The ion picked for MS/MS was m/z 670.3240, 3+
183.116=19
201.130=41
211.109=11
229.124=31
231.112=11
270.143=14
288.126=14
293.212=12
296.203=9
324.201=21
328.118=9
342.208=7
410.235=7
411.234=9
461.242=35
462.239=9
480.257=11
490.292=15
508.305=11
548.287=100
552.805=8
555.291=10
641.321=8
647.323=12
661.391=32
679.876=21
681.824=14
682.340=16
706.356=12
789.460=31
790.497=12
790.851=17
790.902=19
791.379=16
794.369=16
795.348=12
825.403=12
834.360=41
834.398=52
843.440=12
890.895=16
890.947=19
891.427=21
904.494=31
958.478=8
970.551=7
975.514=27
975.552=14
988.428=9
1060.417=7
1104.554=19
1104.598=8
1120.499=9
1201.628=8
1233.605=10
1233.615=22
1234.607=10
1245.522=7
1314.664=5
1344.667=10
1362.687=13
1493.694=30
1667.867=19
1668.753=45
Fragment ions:
- 461.242: y5
- 548.287: y6 +S
- 661.391: y7 +L
- 789.460: y8 +K
- 904.494: y9 +D
- 975.514: y10 +A
- 1104.554: y11 +E
- 552.805: y11++
- 1233.605: y12 +E
- 1362.687: y13 +E
- 681.824: y13++
- 1493.694: y14 +M
- 790.851: y15++ +S
- 834.398: y16++ +S
- 890.947: y17++ +L
- 229.124: b2 +EV
- 342.208: b3 +L
- 647.323: b6 +SSM
- 958.478: y10-NH3
- 1344.667: y13-H2O
- 825.403: y16-H2O++
- 211.109: b2-H2O
- 324.201: b3-H2O
- 411.234: b4-H2O
- 794.369: b15-H2O++
- 201.130: a2
- 462.239: y5 isotope
- 1234.607: y12 isotope
Plausible peptides:
- EVLSSMEEEADKLSGSAAR - 99%
Modifications: none; Elemental formula: C81H137N23O34S; Calculated monoisotopic mass: 2007.9419 Da; Bonds covered: 13 of 18; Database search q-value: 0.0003; Observed mass: 2007.950 Da; Residues the ladder does not order: E1-V2, G15-R19

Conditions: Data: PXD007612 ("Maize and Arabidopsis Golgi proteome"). Species in the dataset: Arabidopsis thaliana and Zea mays. Peptides were produced with trypsin as the protease. Analysis was carried out on TripleTOF 5600.